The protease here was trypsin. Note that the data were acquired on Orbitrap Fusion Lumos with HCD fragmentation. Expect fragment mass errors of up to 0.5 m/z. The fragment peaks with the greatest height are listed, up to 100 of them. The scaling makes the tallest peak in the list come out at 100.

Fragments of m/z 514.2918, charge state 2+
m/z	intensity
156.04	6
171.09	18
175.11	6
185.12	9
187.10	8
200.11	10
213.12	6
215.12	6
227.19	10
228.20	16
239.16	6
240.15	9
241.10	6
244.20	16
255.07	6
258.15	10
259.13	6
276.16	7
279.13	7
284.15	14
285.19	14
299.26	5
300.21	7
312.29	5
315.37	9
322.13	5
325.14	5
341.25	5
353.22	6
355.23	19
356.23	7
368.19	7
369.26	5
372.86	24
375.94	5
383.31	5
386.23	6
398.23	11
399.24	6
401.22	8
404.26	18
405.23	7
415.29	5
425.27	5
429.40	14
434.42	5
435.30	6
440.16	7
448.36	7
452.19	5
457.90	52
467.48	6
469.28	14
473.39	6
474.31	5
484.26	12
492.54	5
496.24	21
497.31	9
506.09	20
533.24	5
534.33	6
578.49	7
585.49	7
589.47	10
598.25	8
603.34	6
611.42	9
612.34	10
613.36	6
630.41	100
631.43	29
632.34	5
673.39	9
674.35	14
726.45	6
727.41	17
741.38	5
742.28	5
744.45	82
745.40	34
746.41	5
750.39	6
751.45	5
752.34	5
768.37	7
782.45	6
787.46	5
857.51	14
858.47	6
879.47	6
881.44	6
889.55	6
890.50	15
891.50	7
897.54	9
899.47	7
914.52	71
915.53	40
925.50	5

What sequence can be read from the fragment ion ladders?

The 2+ precursor at m/z 514.2918 corresponds to a neutral mass of 1026.569 Da.

The y series is read from the C-terminus and starts from water plus a proton (19.018):
y2 276.16: +257.14 = a gap that fits A + W, or E + K/Q, or R + T (order open)
y3 404.26: +128.10 = K/Q
y4 533.24: +128.98 = E
y5 630.41: +97.17 = P
y6 744.45: +114.04 = N
y7 857.51: +113.06 = L/I
y8 914.52: +57.01 = G
Beyond the last y ion, up to the whole peptide (MH+): 113.06 = L/I

Starting from a proton (1.007), the b series reads from the N-terminus:
b2 171.09: +170.08 = a gap that fits A + V, or G + L/I (order open)
b3 284.15: +113.06 = L/I
b4 398.23: +114.08 = N
b? 881.44: +483.21 = an open gap
From the final b ion to the whole peptide (MH+ minus water): 128.13 = K/Q

Joining the ladders at b 881.44 and y 276.16: 129.02 = E

Assigned peptide IGINPEKEK, theoretical mass 1026.571 Da. The masses do not tell L from I or K from Q, so that choice is not read from the ladders.

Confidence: very high
Peaks accounted for: 171.09 b2, 258.15 y2-18 or y4-18^2, 276.16 y2, 284.15 b3, 372.86 y6^2, 386.23 y3-18, 398.23 b4, 404.26 y3, 405.23 y3 iso1, 429.40 y7^2, 457.90 y8^2, 533.24 y4, 612.34 y5-18, 630.41 y5, 631.43 y5 iso1, 726.45 y6-18, 727.41 y6-17, 744.45 y6, 745.40 y6 iso1, 857.51 y7, 858.47 y7 iso1, 881.44 b8, 914.52 y8, 915.53 y8 iso1